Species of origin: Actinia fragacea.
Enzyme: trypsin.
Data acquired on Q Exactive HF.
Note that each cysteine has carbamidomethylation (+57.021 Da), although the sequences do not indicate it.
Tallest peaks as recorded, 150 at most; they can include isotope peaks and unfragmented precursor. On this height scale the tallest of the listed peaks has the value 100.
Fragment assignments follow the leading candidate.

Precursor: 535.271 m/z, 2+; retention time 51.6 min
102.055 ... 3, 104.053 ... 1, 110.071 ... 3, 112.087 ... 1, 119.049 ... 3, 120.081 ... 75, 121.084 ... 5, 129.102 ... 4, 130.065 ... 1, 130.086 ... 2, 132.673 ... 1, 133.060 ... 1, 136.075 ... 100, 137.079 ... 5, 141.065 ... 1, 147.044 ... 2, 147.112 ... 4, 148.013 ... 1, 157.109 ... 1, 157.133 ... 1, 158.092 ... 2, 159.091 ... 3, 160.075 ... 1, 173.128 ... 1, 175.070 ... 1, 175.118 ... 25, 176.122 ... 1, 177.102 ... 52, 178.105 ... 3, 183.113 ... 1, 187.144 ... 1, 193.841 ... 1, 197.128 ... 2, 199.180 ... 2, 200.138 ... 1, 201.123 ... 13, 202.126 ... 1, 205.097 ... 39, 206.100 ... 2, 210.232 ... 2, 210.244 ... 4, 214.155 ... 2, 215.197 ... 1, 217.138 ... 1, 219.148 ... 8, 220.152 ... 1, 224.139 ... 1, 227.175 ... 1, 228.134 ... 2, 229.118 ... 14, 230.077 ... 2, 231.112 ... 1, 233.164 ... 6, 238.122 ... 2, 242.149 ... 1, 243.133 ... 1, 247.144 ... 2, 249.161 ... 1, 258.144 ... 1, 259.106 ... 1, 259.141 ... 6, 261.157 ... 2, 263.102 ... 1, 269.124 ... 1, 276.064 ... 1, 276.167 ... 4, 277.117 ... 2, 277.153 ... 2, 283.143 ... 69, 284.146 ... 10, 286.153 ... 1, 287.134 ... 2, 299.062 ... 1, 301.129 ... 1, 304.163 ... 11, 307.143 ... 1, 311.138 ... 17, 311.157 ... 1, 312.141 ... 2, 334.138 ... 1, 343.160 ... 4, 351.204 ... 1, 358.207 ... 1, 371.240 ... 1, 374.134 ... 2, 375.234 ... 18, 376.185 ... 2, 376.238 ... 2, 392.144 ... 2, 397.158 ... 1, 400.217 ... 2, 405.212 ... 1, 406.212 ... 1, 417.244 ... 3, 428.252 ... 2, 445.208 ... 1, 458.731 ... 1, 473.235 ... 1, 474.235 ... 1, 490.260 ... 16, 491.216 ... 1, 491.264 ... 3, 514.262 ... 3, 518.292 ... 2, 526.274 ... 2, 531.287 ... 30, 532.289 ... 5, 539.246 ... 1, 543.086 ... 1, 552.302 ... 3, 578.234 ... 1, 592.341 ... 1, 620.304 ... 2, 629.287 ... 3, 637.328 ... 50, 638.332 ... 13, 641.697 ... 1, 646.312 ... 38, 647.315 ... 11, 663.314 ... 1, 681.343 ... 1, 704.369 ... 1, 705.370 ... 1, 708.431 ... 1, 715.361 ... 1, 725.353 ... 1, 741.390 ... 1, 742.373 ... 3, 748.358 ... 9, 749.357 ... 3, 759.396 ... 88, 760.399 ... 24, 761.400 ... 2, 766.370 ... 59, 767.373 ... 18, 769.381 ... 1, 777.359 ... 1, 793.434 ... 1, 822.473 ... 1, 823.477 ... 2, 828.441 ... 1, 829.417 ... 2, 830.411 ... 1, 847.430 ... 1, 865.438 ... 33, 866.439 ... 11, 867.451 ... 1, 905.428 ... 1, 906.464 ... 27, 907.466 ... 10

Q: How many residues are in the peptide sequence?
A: 8 residues.

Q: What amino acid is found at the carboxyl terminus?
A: Residue: arginine (R).

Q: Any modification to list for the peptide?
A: None to report.

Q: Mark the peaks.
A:
175.118: y1
304.163: y2
417.244: y3
531.287: y4
646.312: y5
759.396: y6
906.464: y7
311.138: b2
539.246: b4
766.370: b6
157.109: y1-18
158.092: y1-17
286.153: y2-18
287.134: y2-17
400.217: y3-17
514.262: y4-17
629.287: y5-17
741.390: y6-18
742.373: y6-17
406.212: b3-18
748.358: b6-18
283.143: a2
200.138: internal NL-28
201.123: internal LD-28
228.134: internal NL
229.118: internal LD
230.077: internal DN
233.164: internal FL-28
243.133: internal LE
261.157: internal FL
343.160: internal LDN
376.185: internal FLD
102.055: immonium E
112.087: immonium R-17
120.081: immonium F
136.075: immonium Y
121.084: immonium F M+1
137.079: immonium Y M+1
176.122: y1 M+1
202.126: internal LD-28 M+1
284.146: a2 M+1
312.141: b2 M+1
532.289: y4 M+1
647.315: y5 M+1
749.357: b6-18 M+1
760.399: y6 M+1
761.400: y6 M+2
767.373: b6 M+1
907.466: y7 M+1

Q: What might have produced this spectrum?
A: YFLDNLER (prob. 99%)
Probably co-isolated: GFVEFDVTR (2+, m/z 535.27): b2 205.097, y2 276.167, y3 375.234, y4 490.260, y5 637.328, y7 865.438